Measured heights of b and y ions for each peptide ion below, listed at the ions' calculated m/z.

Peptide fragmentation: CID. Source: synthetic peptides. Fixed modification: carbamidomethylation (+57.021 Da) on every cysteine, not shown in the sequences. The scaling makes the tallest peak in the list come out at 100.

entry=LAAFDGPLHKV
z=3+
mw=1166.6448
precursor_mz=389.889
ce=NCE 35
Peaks
m/z 492.269, Int. 100 = y9(2+)
m/z 527.788, Int. 42 = y10(2+)
m/z 325.703, Int. 31 = y6(2+)
m/z 185.128, Int. 15 = b2
m/z 456.751, Int. 11 = y8(2+)
m/z 518.261, Int. 6 = b5
m/z 383.240, Int. 4 = y3
m/z 525.790, Int. 4 = b10(2+)
m/z 650.398, Int. 3 = y6
m/z 246.181, Int. 2 = y2
m/z 256.166, Int. 1 = b3
m/z 461.743, Int. 1 = b9(2+)
m/z 593.377, Int. 1 = y5
m/z 765.425, Int. 1 = y7
END

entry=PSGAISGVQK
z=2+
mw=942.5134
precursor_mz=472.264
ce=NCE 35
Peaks
m/z 759.436, Int. 100 = y8
m/z 846.468, Int. 63 = y9
m/z 518.293, Int. 56 = y5
m/z 631.377, Int. 50 = y6
m/z 313.151, Int. 31 = b4
m/z 426.235, Int. 26 = b5
m/z 185.092, Int. 21 = b2
m/z 431.261, Int. 17 = y4
m/z 702.414, Int. 13 = y7
m/z 797.415, Int. 11 = b9
m/z 242.114, Int. 10 = b3
m/z 669.357, Int. 7 = b8
m/z 513.267, Int. 6 = b6
m/z 275.171, Int. 5 = y2
m/z 570.288, Int. 5 = b7
m/z 423.738, Int. 4 = y9(2+)
m/z 147.113, Int. 3 = y1
m/z 374.240, Int. 3 = y3
m/z 380.222, Int. 2 = y8(2+)
END

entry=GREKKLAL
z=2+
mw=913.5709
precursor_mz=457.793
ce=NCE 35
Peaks
m/z 392.245, Int. 100 = b7(2+)
m/z 356.727, Int. 27 = b6(2+)
m/z 599.362, Int. 18 = b5
m/z 712.446, Int. 12 = b6
m/z 300.185, Int. 8 = b5(2+)
m/z 471.267, Int. 8 = b4
m/z 203.139, Int. 7 = y2
m/z 343.172, Int. 7 = b3
m/z 444.318, Int. 5 = y4
m/z 214.130, Int. 2 = b2
m/z 316.223, Int. 2 = y3
m/z 429.282, Int. 2 = y7(2+)
m/z 572.413, Int. 2 = y5
m/z 701.456, Int. 2 = y6
m/z 783.484, Int. 1 = b7
END

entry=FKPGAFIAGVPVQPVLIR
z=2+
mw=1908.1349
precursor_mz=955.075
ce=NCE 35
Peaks
m/z 921.588, Int. 100 = y8
m/z 817.493, Int. 69 = y16(2+)
m/z 1077.678, Int. 37 = y10
m/z 988.561, Int. 32 = b10
m/z 1148.715, Int. 32 = y11
m/z 597.408, Int. 17 = y5
m/z 832.472, Int. 14 = b8
m/z 1261.799, Int. 12 = y12
m/z 761.434, Int. 9 = b7
m/z 1020.656, Int. 9 = y9
m/z 1408.867, Int. 7 = y13
m/z 1409.794, Int. 7 = b14
m/z 373.223, Int. 6 = b3
m/z 881.541, Int. 5 = y17(2+)
m/z 1633.979, Int. 5 = y16
m/z 725.467, Int. 4 = y6
m/z 889.493, Int. 4 = b9
m/z 1312.741, Int. 4 = b13
m/z 501.282, Int. 3 = b5
m/z 631.403, Int. 3 = y12(2+)
m/z 648.350, Int. 3 = b6
m/z 824.535, Int. 3 = y7
m/z 401.287, Int. 2 = y3
m/z 1184.683, Int. 2 = b12
m/z 1735.031, Int. 2 = b17
m/z 539.343, Int. 1 = y10(2+)
m/z 811.477, Int. 1 = b16(2+)
m/z 868.019, Int. 1 = b17(2+)
m/z 1536.926, Int. 1 = y15
END

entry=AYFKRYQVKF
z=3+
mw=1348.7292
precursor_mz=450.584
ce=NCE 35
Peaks
m/z 558.322, Int. 100 = y8(2+)
m/z 592.832, Int. 40 = b9(2+)
m/z 484.787, Int. 18 = y7(2+)
m/z 639.853, Int. 14 = y9(2+)
m/z 235.108, Int. 13 = b2
m/z 166.086, Int. 9 = y1
m/z 528.785, Int. 8 = b8(2+)
m/z 420.740, Int. 6 = y6(2+)
m/z 415.221, Int. 3 = b6(2+)
m/z 294.181, Int. 2 = y2
m/z 333.690, Int. 2 = b5(2+)
m/z 393.250, Int. 2 = y3
m/z 1056.562, Int. 2 = b8
m/z 382.176, Int. 1 = b3
m/z 666.372, Int. 1 = b5
m/z 684.372, Int. 1 = y5
END

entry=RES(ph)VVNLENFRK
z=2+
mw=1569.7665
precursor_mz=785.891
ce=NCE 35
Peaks
m/z 712.838, Int. 100 = b11(2+)
m/z 1019.563, Int. 77 = y8
m/z 651.286, Int. 64 = b5
m/z 765.329, Int. 54 = b6
m/z 920.495, Int. 51 = y7
m/z 564.325, Int. 48 = y4
m/z 1118.632, Int. 47 = y9
m/z 878.413, Int. 44 = b7
m/z 693.368, Int. 43 = y5
m/z 561.253, Int. 41 = b9(2+)
m/z 1007.456, Int. 38 = b8
m/z 1285.630, Int. 33 = y10
m/z 286.151, Int. 31 = b2
m/z 806.452, Int. 30 = y6
m/z 707.840, Int. 28 = y11(2+)
m/z 450.282, Int. 25 = y3
m/z 303.214, Int. 24 = y2
m/z 1268.567, Int. 19 = b10
m/z 510.285, Int. 18 = y8(2+)
m/z 559.819, Int. 18 = y9(2+)
m/z 552.218, Int. 17 = b4
m/z 504.232, Int. 15 = b8(2+)
m/z 643.319, Int. 14 = y10(2+)
m/z 453.149, Int. 9 = b3
m/z 383.168, Int. 8 = b6(2+)
m/z 460.751, Int. 6 = y7(2+)
m/z 403.730, Int. 5 = y6(2+)
m/z 439.710, Int. 5 = b7(2+)
m/z 1414.673, Int. 5 = y11
m/z 1121.499, Int. 4 = b9
m/z 634.787, Int. 3 = b10(2+)
m/z 1424.668, Int. 3 = b11
END

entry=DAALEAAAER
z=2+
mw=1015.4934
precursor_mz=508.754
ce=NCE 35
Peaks
m/z 646.315, Int. 100 = y6
m/z 517.273, Int. 54 = y5
m/z 759.400, Int. 49 = y7
m/z 258.108, Int. 39 = b3
m/z 371.193, Int. 37 = b4
m/z 500.235, Int. 37 = b5
m/z 446.236, Int. 35 = y4
m/z 375.199, Int. 33 = y3
m/z 642.309, Int. 29 = b7
m/z 571.272, Int. 23 = b6
m/z 830.437, Int. 19 = y8
m/z 842.389, Int. 17 = b9
m/z 304.162, Int. 16 = y2
m/z 713.346, Int. 16 = b8
m/z 415.722, Int. 15 = y8(2+)
m/z 175.119, Int. 14 = y1
m/z 187.071, Int. 13 = b2
m/z 380.203, Int. 4 = y7(2+)
m/z 259.140, Int. 3 = y5(2+)
m/z 451.241, Int. 2 = y9(2+)
END

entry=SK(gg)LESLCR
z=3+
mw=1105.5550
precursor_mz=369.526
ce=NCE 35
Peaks
m/z 335.150, Int. 100 = y2
m/z 535.266, Int. 74 = y4
m/z 330.177, Int. 62 = b2
m/z 268.136, Int. 41 = y4(2+)
m/z 389.200, Int. 38 = y6(2+)
m/z 448.234, Int. 33 = y3
m/z 286.656, Int. 30 = b4(2+)
m/z 386.714, Int. 26 = b6(2+)
m/z 443.261, Int. 21 = b3
m/z 572.304, Int. 20 = b4
m/z 224.620, Int. 16 = y3(2+)
m/z 659.336, Int. 12 = b5
m/z 175.119, Int. 11 = y1
m/z 332.658, Int. 10 = y5(2+)
m/z 222.134, Int. 5 = b3(2+)
m/z 664.308, Int. 5 = y5
m/z 168.078, Int. 3 = y2(2+)
m/z 466.729, Int. 3 = b7(2+)
m/z 510.269, Int. 2 = y7(2+)
m/z 165.592, Int. 1 = b2(2+)
END

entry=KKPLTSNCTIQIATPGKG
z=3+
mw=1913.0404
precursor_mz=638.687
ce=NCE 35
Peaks
m/z 778.927, Int. 100 = b14(2+)
m/z 572.313, Int. 70 = b10(2+)
m/z 692.884, Int. 58 = b12(2+)
m/z 771.436, Int. 54 = y8
m/z 728.403, Int. 50 = b13(2+)
m/z 358.208, Int. 49 = y4
m/z 530.293, Int. 35 = y6
m/z 630.324, Int. 35 = y12(2+)
m/z 459.256, Int. 32 = y5
m/z 829.433, Int. 30 = y16(2+)
m/z 884.520, Int. 23 = y9
m/z 893.480, Int. 22 = y17(2+)
m/z 515.771, Int. 19 = b9(2+)
m/z 568.382, Int. 16 = b5
m/z 769.457, Int. 16 = b7
m/z 265.650, Int. 15 = y6(2+)
m/z 573.303, Int. 15 = y11(2+)
m/z 855.964, Int. 15 = b16(2+)
m/z 827.453, Int. 14 = b15(2+)
m/z 467.334, Int. 9 = b4
m/z 643.377, Int. 8 = y7
m/z 257.197, Int. 7 = b2
m/z 465.247, Int. 7 = b8(2+)
m/z 493.287, Int. 7 = y10(2+)
m/z 655.414, Int. 7 = b6
m/z 1143.619, Int. 7 = b10
m/z 204.134, Int. 5 = y2
m/z 230.132, Int. 5 = y5(2+)
m/z 261.156, Int. 5 = y3
m/z 442.764, Int. 5 = y9(2+)
m/z 724.364, Int. 5 = y14(2+)
m/z 780.906, Int. 5 = y15(2+)
m/z 920.011, Int. 5 = b17(2+)
m/z 929.487, Int. 5 = b8
m/z 985.568, Int. 5 = y10
m/z 1030.535, Int. 5 = b9
m/z 328.211, Int. 4 = b6(2+)
m/z 354.250, Int. 4 = b3
m/z 284.694, Int. 3 = b5(2+)
m/z 385.232, Int. 3 = b7(2+)
m/z 386.222, Int. 3 = y8(2+)
m/z 234.171, Int. 1 = b4(2+)
m/z 322.192, Int. 1 = y7(2+)
m/z 1145.598, Int. 1 = y11
END

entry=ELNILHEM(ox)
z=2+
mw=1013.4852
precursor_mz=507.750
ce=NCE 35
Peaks
m/z 545.239, Int. 100 = y4
m/z 432.155, Int. 24 = y3
m/z 772.366, Int. 11 = y6
m/z 425.227, Int. 10 = b7(2+)
m/z 658.323, Int. 8 = y5
m/z 386.687, Int. 6 = y6(2+)
m/z 295.096, Int. 4 = y2
m/z 443.229, Int. 4 = y7(2+)
m/z 470.261, Int. 4 = b4
m/z 166.053, Int. 3 = y1
m/z 243.134, Int. 3 = b2
m/z 357.177, Int. 2 = b3
m/z 583.345, Int. 2 = b5
m/z 849.446, Int. 2 = b7
m/z 720.404, Int. 1 = b6
END

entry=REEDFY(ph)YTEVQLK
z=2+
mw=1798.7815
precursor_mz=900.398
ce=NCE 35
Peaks
m/z 1270.576, Int. 100 = y9
m/z 530.221, Int. 88 = b4
m/z 1313.472, Int. 77 = b9
m/z 1412.541, Int. 74 = b10
m/z 1540.599, Int. 55 = b11
m/z 1653.683, Int. 44 = b12
m/z 487.324, Int. 38 = y4
m/z 1083.382, Int. 35 = b7
m/z 920.319, Int. 34 = b6
m/z 880.477, Int. 31 = y7
m/z 827.345, Int. 27 = b12(2+)
m/z 1385.602, Int. 23 = y10
m/z 415.194, Int. 20 = b3
m/z 1514.645, Int. 19 = y11
m/z 677.289, Int. 17 = b5
m/z 388.255, Int. 15 = y3
m/z 1123.507, Int. 15 = y8
m/z 717.414, Int. 14 = y6
m/z 1184.430, Int. 13 = b8
m/z 616.366, Int. 12 = y5
m/z 657.240, Int. 12 = b9(2+)
m/z 286.151, Int. 10 = b2
m/z 592.718, Int. 10 = b8(2+)
m/z 822.347, Int. 9 = y12(2+)
m/z 770.803, Int. 8 = b11(2+)
m/z 260.197, Int. 5 = y2
m/z 542.195, Int. 5 = b7(2+)
m/z 706.774, Int. 5 = b10(2+)
m/z 440.742, Int. 4 = y7(2+)
m/z 359.211, Int. 3 = y6(2+)
m/z 460.663, Int. 3 = b6(2+)
m/z 635.791, Int. 3 = y9(2+)
m/z 693.305, Int. 3 = y10(2+)
m/z 1643.688, Int. 2 = y12
m/z 562.257, Int. 1 = y8(2+)
END

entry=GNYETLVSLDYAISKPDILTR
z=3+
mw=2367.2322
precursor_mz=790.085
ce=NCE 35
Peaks
m/z 845.972, Int. 100 = y15(2+)
m/z 953.038, Int. 74 = y17(2+)
m/z 796.438, Int. 59 = y14(2+)
m/z 1017.560, Int. 52 = y18(2+)
m/z 902.514, Int. 41 = y16(2+)
m/z 1099.091, Int. 30 = y19(2+)
m/z 714.414, Int. 22 = y6
m/z 696.380, Int. 21 = y12(2+)
m/z 752.922, Int. 18 = y13(2+)
m/z 678.309, Int. 16 = b6
m/z 777.378, Int. 14 = b7
m/z 638.867, Int. 8 = y11(2+)
m/z 929.541, Int. 8 = y8
m/z 864.410, Int. 6 = b8
m/z 1042.625, Int. 6 = y9
m/z 502.335, Int. 5 = y4
m/z 827.920, Int. 5 = b15(2+)
m/z 977.494, Int. 5 = b9
m/z 464.178, Int. 4 = b4
m/z 565.225, Int. 4 = b5
m/z 842.509, Int. 4 = y7
m/z 990.502, Int. 4 = b18(2+)
m/z 335.135, Int. 3 = b3
m/z 465.274, Int. 3 = y8(2+)
m/z 521.816, Int. 3 = y9(2+)
m/z 557.335, Int. 3 = y10(2+)
m/z 1047.044, Int. 3 = b19(2+)
m/z 1092.521, Int. 3 = b10
m/z 1097.568, Int. 3 = b20(2+)
m/z 421.758, Int. 2 = y7(2+)
m/z 617.362, Int. 2 = y5
m/z 876.446, Int. 2 = b16(2+)
m/z 933.960, Int. 2 = b17(2+)
m/z 1113.663, Int. 2 = y10
m/z 1439.705, Int. 2 = b13
m/z 357.711, Int. 1 = y6(2+)
m/z 389.251, Int. 1 = y3
m/z 1326.621, Int. 1 = b12
m/z 1526.737, Int. 1 = b14
END

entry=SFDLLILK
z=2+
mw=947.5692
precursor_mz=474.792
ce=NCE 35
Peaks
m/z 714.476, Int. 100 = y6
m/z 235.108, Int. 24 = b2
m/z 599.449, Int. 11 = y5
m/z 350.135, Int. 10 = b3
m/z 373.281, Int. 10 = y3
m/z 486.365, Int. 9 = y4
m/z 260.197, Int. 8 = y2
m/z 689.387, Int. 8 = b6
m/z 576.303, Int. 6 = b5
m/z 463.219, Int. 4 = b4
m/z 802.471, Int. 4 = b7
m/z 431.276, Int. 3 = y7(2+)
m/z 147.113, Int. 1 = y1
END